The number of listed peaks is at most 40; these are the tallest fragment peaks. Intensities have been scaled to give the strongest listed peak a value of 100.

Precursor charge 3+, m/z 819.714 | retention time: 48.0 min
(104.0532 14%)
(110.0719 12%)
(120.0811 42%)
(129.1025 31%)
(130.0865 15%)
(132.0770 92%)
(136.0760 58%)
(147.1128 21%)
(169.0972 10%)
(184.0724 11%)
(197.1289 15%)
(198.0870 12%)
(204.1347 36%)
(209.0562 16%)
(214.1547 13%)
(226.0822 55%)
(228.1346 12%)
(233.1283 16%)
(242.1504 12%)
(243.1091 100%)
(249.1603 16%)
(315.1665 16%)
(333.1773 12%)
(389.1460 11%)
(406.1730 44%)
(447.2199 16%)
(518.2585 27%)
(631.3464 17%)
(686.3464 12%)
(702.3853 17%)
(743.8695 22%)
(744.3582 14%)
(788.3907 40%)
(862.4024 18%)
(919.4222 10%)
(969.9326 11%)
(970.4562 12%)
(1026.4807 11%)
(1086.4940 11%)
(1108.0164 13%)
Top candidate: unassigned

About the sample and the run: The sample was obtained from Salmo salar. Sample details: material: blood serum. The digest was prepared with trypsin. Instrument: Q Exactive, HCD.